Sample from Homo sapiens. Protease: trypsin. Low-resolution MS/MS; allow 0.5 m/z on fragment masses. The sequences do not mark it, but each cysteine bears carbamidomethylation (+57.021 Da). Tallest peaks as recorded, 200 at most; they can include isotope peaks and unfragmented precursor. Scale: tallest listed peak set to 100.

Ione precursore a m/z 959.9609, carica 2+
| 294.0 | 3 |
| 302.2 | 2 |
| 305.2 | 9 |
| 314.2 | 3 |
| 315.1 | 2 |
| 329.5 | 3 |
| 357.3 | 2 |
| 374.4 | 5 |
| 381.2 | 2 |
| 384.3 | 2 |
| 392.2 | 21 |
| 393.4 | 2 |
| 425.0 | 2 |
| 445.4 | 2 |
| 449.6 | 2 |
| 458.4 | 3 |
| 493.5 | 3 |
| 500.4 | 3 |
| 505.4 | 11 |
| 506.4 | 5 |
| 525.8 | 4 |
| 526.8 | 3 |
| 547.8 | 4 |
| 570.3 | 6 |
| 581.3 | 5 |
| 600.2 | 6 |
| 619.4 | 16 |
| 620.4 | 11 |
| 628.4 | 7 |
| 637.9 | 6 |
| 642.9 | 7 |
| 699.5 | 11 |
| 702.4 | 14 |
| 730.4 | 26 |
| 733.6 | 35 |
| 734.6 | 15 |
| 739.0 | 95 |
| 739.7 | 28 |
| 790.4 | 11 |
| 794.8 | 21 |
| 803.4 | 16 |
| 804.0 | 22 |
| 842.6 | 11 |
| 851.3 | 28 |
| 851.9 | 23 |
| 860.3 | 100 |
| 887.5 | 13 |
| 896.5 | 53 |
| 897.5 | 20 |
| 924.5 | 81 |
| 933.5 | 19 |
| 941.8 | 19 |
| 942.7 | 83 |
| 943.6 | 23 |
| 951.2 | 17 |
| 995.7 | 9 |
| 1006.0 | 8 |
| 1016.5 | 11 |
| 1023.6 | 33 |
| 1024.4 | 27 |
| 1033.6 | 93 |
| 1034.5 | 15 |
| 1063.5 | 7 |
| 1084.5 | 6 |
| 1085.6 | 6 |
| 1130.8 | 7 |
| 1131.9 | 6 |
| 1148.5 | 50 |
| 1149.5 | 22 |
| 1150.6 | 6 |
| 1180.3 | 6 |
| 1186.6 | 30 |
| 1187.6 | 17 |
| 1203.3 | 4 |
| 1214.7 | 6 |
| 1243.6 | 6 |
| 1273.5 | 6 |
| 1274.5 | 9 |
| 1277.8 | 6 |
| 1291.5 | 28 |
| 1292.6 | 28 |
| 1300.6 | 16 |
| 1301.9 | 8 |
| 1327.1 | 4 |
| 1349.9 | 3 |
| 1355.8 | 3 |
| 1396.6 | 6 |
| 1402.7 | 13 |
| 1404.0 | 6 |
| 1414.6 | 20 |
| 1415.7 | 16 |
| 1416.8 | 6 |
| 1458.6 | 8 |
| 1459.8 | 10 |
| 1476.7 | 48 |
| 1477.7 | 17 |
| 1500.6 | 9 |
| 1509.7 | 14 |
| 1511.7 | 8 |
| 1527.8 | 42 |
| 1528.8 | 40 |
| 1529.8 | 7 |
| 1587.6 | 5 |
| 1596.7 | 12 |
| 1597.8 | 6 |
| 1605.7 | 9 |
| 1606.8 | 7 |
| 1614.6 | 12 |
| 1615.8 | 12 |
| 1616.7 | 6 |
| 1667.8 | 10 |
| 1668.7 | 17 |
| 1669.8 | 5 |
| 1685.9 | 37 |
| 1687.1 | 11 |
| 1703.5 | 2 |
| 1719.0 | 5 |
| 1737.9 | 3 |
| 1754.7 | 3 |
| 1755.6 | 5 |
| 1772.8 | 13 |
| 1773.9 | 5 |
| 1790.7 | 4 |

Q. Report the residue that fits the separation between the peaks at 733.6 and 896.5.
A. Gap of 162.9 observed, consistent with residue mass 163.1 for tyrosine (Y).

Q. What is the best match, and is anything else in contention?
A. {"SLLEGQE[+14.0157]DHYNNLSASK": "fairly confident"}

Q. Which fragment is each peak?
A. y15++ 860.3 | y13++ 739.0 | y9 1033.6 | y8 896.5 | y10 1148.5 | y13 1476.7 | b13 1527.8 | b13 isotope 1528.8 | b15 1685.9 | y7 733.6 | b9 1023.6 | b10 1186.6 | y11 1291.5 | y11 isotope 1292.6 | b9 isotope 1024.4 | y10 isotope 1149.5 | y4 392.2 | b12 1414.6 | y8 isotope 897.5 | y13 isotope 1477.7 | b10 isotope 1187.6 | p-H2O++ 951.2 | b15-NH3 1668.7 | b12 isotope 1415.7 | b11 1300.6 | y6 619.4 | y14++ 803.4 | y9 isotope 1034.5 | y7 isotope 734.6 | b13-H2O 1509.7 | b16 1772.8 | y12-NH3 1402.7 | b14-H2O 1596.7 | b14 1614.6 | b14 isotope 1615.8 | y5 505.4 | y9-NH3 1016.5 | y13-NH3 1459.8 | b15-H2O 1667.8 | y14 1605.7 | y3 305.2 | b6 628.4 | y14 isotope 1606.8 | b12-H2O 1396.6 | y4-H2O 374.4 | b15-NH3 isotope 1669.8 | b16 isotope 1773.9 | y15 1719.0 | b16-H2O 1754.7 | b5 500.4 | b3 314.2 | y4 isotope 393.4

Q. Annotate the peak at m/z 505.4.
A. Assignment for m/z 505.4: y5, i.e. the last 5 residues (LSASK), charge 1+.

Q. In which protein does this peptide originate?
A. Keratin, type I cytoskeletal 19 (KRT19, P08727), residues 382 to 398.

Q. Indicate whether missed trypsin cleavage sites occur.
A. Count: 0.

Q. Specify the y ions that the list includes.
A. y3, y4, y5, y6, y7, y8, y9, y10, y11, y13, y14 and y15.